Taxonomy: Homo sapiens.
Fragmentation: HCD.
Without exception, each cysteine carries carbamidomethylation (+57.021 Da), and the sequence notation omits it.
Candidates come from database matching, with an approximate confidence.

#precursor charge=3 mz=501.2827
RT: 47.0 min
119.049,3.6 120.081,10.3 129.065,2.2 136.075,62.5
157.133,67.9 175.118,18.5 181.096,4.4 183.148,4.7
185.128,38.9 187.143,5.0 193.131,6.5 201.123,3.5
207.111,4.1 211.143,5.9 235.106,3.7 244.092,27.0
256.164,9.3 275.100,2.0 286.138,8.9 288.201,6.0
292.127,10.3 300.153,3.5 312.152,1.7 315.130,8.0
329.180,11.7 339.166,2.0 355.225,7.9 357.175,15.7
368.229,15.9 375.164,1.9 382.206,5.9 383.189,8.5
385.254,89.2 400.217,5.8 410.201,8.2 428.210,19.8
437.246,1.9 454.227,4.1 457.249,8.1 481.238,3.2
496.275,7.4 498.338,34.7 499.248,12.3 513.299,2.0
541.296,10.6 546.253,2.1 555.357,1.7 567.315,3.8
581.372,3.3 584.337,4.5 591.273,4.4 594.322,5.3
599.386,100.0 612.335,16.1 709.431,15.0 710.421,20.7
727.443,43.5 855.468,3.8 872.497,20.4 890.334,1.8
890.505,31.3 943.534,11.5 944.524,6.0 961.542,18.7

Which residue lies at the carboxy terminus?
Arginine, R.

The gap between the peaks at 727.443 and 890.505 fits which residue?
gap=163.062; residue=tyrosine (Y); residue mass=163.063

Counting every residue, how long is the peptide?
Number of residues: 14.

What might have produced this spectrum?
ALAGDLAYQTLPLR
Posterior probability: 0.99

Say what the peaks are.
129.065 = internal-AG; 136.075 = Imm-Y; 157.133 = a2; 175.118 = y1; 183.148 = internal-LP-CO; 185.128 = b2; 193.131 = y3++; 207.111 = internal-AY-CO; 211.143 = internal-LP; 235.106 = internal-AY; 244.092 = internal-AGD; 256.164 = b3; 286.138 = internal-GDL; 288.201 = y2; 292.127 = internal-YQ; 300.153 = internal-DLA; 357.175 = internal-LAGD; 368.229 = y3-NH3; 385.254 = y3; 400.217 = a5; 410.201 = b5-H2O; 428.210 = b5; 437.246 = y7-NH3++; 498.338 = y4; 513.299 = a6; 541.296 = b6; 581.372 = y5-H2O; 584.337 = a7; 594.322 = b7-H2O; 599.386 = y5; 612.335 = b7; 709.431 = y6-H2O; 710.421 = y6-NH3; 727.443 = y6; 872.497 = y7-H2O; 890.505 = y7; 943.534 = y8-H2O; 944.524 = y8-NH3; 961.542 = y8

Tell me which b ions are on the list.
b2, b3, b5, b6 and b7.

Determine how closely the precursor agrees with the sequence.
That is an error of -2.5 ppm, since the calculated m/z is 501.2840.

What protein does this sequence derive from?
Lck-interacting transmembrane adapter 1 (LIME1, Q9H400), residues 228 to 241.

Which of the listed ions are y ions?
y1, y2, y3, y4, y5, y6, y7 and y8.